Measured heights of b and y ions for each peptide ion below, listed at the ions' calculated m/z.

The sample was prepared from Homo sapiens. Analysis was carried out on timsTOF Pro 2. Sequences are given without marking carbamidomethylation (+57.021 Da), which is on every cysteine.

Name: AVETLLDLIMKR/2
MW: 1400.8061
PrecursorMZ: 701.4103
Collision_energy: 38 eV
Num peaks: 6
434.254 58 y3
547.338 100 y4
627.371 58 b6
775.449 60 y6
888.534 28 y7
1102.665 62 y9

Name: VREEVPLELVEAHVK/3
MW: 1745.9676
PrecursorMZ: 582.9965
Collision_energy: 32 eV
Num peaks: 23
355.695 45 b6^2+
383.240 44 y3
398.240 78 y7^2+
412.237 55 b7^2+
454.277 30 y4
462.761 40 y8^2+
476.759 20 b8^2+
514.262 39 b4
533.301 64 b9^2+
567.830 31 y10^2+
583.320 45 y5
613.330 64 b5
682.388 65 y6
710.383 33 b6
795.472 100 y7
823.467 34 b7
824.457 47 y14^2+
924.515 36 y8
952.510 97 b8
1037.599 31 y9
1065.594 28 b9
1134.652 9 y10
1164.662 16 b10

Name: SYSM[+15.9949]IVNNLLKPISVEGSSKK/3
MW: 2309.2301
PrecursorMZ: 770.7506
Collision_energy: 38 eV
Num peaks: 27
251.103 31 b2
338.135 8 b3
411.222 26 y8^2+
485.170 28 b4
506.293 24 y5
516.290 35 y10^2+
580.338 84 y11^2+
598.254 30 b5
693.422 31 y13^2+
697.323 15 b6
734.404 29 y7
750.443 34 y14^2+
807.465 54 y15^2+
811.365 36 b7
821.436 36 y8
838.458 25 b15^2+
856.999 47 y16^2+
913.541 66 y17^2+
934.520 45 y9
987.059 21 y18^2+
1030.575 100 y19^2+
1031.573 69 y10
1038.492 27 b9
1151.577 32 b10
1159.668 30 y11
1385.836 7 y13
1499.879 26 y14

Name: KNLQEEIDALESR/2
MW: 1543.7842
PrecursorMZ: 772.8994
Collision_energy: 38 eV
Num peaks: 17
356.229 59 b3
391.194 33 y3
484.288 74 b4
575.315 38 y5
690.342 100 y6
742.373 42 b6
803.426 68 y7
855.457 54 b7
932.468 70 y8
970.484 37 b8
1041.521 23 b9
1061.511 62 y9
1154.605 29 b10
1189.570 42 y10
1283.648 5 b11
1302.654 33 y11
1416.697 36 y12

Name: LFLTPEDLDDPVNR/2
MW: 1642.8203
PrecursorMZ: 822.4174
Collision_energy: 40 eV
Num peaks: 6
374.244 67 b3
475.292 33 b4
715.337 81 y6
1159.552 61 b10
1169.543 98 y10
1270.591 100 y11

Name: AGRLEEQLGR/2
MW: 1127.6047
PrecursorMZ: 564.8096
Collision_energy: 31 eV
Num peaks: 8
473.283 52 y4
527.294 46 b5
602.326 42 y5
656.336 42 b6
784.395 72 b7
844.452 100 y7
897.479 41 b8
954.500 81 b9

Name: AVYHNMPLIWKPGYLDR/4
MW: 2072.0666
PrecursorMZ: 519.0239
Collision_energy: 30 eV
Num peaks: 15
403.230 47 y3
407.189 76 b7^2+
424.735 64 y7^2+
566.293 34 y4
574.317 39 y9^2+
585.278 47 b5
623.315 10 y5
679.385 37 y11^2+
716.318 26 b6
720.367 100 y6
813.371 45 b7
848.462 22 y7
926.455 30 b8
1034.542 30 y8
1260.710 13 y10

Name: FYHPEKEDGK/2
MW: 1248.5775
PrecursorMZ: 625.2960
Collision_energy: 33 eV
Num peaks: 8
448.198 100 b3
448.204 56 y4
576.299 53 y5
674.293 60 b5
802.388 39 b6
802.394 57 y7
939.453 67 y8
1046.458 52 b8

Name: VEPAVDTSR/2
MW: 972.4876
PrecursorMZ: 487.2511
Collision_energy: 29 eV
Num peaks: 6
363.199 47 y3
478.226 49 y4
577.294 50 y5
648.331 100 y6
745.384 36 y7
874.427 35 y8

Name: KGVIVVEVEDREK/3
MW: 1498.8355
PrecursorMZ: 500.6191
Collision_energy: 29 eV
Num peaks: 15
274.145 100 y4^2+
388.201 69 y6^2+
432.257 54 y3
497.345 68 b5
502.256 33 y8^2+
547.283 52 y4
551.791 75 y9^2+
596.413 58 b6
676.326 58 y5
686.378 88 y12^2+
725.456 27 b7
775.394 27 y6
904.437 41 y7
1003.505 39 y8
1102.574 36 y9

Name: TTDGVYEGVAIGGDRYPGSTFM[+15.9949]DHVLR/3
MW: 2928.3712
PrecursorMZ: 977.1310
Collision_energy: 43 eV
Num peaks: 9
474.219 97 b5
637.283 100 b6
638.311 98 y11^2+
823.347 85 b8
968.970 56 y17^2+
1004.489 100 y18^2+
1034.509 65 y8
1106.536 85 b11
1364.145 88 y25^2+

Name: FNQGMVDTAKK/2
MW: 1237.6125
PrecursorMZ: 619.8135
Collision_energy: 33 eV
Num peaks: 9
390.177 54 b3
447.199 91 b4
447.293 44 y4
562.320 86 y5
661.388 100 y6
792.334 51 b7
849.450 44 y8
977.508 66 y9
1091.551 80 y10